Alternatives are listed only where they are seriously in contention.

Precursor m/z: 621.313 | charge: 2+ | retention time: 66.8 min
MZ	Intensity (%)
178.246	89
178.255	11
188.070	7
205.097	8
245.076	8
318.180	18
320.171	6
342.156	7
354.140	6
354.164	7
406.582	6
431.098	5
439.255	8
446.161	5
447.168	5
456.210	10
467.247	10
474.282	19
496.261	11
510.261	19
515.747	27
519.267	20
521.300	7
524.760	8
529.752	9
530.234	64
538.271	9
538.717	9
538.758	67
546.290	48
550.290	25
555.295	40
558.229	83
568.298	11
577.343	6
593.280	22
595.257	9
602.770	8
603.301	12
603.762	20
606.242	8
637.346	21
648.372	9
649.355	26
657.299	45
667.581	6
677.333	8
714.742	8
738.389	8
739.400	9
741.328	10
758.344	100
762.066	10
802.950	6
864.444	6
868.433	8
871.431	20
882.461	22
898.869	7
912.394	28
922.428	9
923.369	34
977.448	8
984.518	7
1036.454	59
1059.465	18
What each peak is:
  205.097 y1 +W
  342.156 y2 +H
  558.229 y4 +SE
  657.299 y5 +V
  758.344 y6 +T
  871.431 y7 +L
  984.518 y8 +L
  519.267 b9^2
  354.164 b3-17
  467.247 b4-17
  568.298 b5-17
  882.461 b8-18
  510.261 b9-18^2
  354.140 SEH internal
Possible sequences: {"QELLTVSEHW": "99%"}
PTMs: none | Calculated monoisotopic mass: 1240.6088 Da | Intensity explained: 29% | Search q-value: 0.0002 | Protein: Lysine-specific demethylase 5B (KDM5B, Q9UGL1) | Location: 962-971 | Measured neutral mass: 1240.611 Da

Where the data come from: Sample origin: Homo sapiens. Conditions of this sample: material: CD34-enriched hematopoietic progenitor cells from mobilized blood; clinical group: benign (no hematological malignancy); extract: HLA class I peptides (W6/32 immunoaffinity); method: nano-LC-MS/MS, Orbitrap Fusion Lumos, CID, positive. These are peptides measured without any protease digest. Spectra were acquired by CID fragmentation.